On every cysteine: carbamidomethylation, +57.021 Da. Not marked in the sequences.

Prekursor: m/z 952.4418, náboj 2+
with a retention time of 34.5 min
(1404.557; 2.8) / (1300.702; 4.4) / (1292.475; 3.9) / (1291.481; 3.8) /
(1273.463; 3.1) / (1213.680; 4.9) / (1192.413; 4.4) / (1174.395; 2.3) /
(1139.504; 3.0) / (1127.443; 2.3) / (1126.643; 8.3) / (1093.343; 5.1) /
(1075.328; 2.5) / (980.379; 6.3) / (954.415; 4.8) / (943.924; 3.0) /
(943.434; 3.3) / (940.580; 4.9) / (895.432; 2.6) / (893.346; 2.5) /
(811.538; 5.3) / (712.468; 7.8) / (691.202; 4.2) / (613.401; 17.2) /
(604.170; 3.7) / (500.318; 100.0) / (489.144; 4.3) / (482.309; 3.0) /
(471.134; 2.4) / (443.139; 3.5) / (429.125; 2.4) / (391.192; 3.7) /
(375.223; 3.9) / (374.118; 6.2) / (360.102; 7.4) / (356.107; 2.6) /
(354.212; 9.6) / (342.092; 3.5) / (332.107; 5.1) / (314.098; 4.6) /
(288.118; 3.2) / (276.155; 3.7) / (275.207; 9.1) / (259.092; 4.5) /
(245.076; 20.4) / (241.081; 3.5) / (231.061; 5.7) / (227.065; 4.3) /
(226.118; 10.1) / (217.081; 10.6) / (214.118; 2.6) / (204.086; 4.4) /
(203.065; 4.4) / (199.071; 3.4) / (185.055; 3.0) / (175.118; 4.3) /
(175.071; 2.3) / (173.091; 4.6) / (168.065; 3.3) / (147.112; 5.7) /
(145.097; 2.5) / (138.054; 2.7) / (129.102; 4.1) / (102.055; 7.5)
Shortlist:
* DEEDDSSGEEVVIPQKK (prob. 99%)
Formula: C78H126N20O35
Monoisotopic mass: 1902.8694 Da
Error: -0.2 ppm
Bond coverage: 13 of 16
From protein: Nucleolin (NCL, P19338)
Species: Homo sapiens
Order taken from the database: D1-E2, G8-E9, P14-Q15
Interpreted peaks: {"y1": 147.11, "y2": 275.21, "y4": 500.32, "y5": 613.40, "y6": 712.47, "y7": 811.54, "y8": 940.58, "y10": 1126.64, "y11": 1213.68, "y12": 1300.70, "b2": 245.08, "b3": 374.12, "b4": 489.14, "b5": 604.17, "b6": 691.20, "b10": 1093.34, "b11": 1192.41, "b12": 1291.48, "b13": 1404.56, "y1-H2O": 129.10, "y4-H2O": 482.31, "b2-H2O": 227.07, "b3-H2O": 356.11, "b4-H2O": 471.13, "b10-H2O": 1075.33, "b11-H2O": 1174.40, "b12-H2O": 1273.46, "a2": 217.08, "precursor-H2O++": 943.43, "precursor-NH3++": 943.92, "SS internal": 175.07, "DS-H2O internal": 185.06, "DS internal": 203.07, "PQ internal": 226.12, "DD internal": 231.06, "EE-H2O internal": 241.08, "EE internal": 259.09, "EDD-H2O internal": 342.09, "PQK internal": 354.21, "EDD internal": 360.10, "imm(E)": 102.06, "b12 M+1": 1292.48}

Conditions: The sample comes from Homo sapiens. Conditions of this sample: method: strong cation exchange fractionation; extract: strong cation exchange peptide fraction; fraction: SCX fraction 2. Fragmentation mode: HCD.